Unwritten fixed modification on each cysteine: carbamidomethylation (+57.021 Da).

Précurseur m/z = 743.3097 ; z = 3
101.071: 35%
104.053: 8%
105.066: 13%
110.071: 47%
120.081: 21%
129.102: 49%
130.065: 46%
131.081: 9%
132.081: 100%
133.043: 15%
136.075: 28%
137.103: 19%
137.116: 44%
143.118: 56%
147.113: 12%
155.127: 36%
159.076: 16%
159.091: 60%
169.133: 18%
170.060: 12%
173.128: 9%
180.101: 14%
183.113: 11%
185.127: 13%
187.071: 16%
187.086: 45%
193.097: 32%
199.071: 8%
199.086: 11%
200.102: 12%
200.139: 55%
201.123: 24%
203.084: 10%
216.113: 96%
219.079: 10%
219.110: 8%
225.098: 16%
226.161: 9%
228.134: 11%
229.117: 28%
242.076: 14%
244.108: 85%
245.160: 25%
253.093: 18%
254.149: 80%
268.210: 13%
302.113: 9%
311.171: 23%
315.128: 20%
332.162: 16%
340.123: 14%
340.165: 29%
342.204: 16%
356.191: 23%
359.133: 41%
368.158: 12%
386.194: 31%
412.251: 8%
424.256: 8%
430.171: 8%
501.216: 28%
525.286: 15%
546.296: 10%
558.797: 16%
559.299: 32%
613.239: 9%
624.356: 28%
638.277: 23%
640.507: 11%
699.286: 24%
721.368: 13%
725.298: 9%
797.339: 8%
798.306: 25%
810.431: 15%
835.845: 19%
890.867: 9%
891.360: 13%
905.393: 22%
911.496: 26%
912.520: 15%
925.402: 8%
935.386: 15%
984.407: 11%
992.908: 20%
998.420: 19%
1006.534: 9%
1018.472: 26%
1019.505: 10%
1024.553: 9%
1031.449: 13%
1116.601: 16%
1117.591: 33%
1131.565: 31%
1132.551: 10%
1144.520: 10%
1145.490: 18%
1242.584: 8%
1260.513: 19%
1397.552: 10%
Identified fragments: 155.127 [y1]; 226.161 [y2]; 386.194 [y3]; 501.216 [y4]; 638.277 [y5]; 798.306 [y6]; 998.420 [y8]; 1145.490 [y9]; 1260.513 [y10]; 1397.552 [y11]; 699.286 [y11(2+)]; 835.845 [y13(2+)]; 935.386 [y15(2+)]; 992.908 [y16(2+)]; 244.108 [b2]; 359.133 [b3]; 430.171 [b4]; 137.116 [y1-H2O]; 890.867 [y14-H2O(2+)]; 891.360 [y14-NH3(2+)]; 984.407 [y16-NH3(2+)]; 216.113 [a2]; 315.128 [internal DAQ]; 340.123 [internal SHD]; 101.071 [Q immonium]; 110.071 [H immonium]; 120.081 [F immonium]; 133.043 [C(cam) immonium]; 159.091 [W immonium]
Possible peptides:
  GWDAQWSHDFSLCHDCAK[Label:13C(6)15N(2)] (confident)
Mods: a heavy SILAC label on K18; Theoretical neutral mass: 2226.9091 Da; Mass error: -0.8 ppm; Explained intensity: 36%; Bond coverage: 14 of 17; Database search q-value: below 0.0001; Source protein: Histone-lysine N-methyltransferase 2A (KMT2A, Q03164); Organism: Homo sapiens; Precursor neutral mass: 2226.907 Da; Stretches of unproven order: G1-W2, W6-S7, S11-L12

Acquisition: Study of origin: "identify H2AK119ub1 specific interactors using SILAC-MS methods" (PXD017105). Source species: Homo sapiens. SILAC-labelled 293T nuclear extract; pull-down with biotinylated H2A or H2AK119ub1 mononucleosomes on streptavidin beads; light and heavy eluates combined, in-gel digested; nano-LC-MS/MS on Easy nLC 1000 with Q Exactive. Sample details: strain: HEK293T; material: nuclear extract pull-down; extract: mononucleosome pull-down, in-gel digest; bait: H2AK119ub1 mononucleosome and unmodified H2A mononucleosome mixed. The proteins had been digested by trypsin. Instrument: Q Exactive; fragmentation: HCD.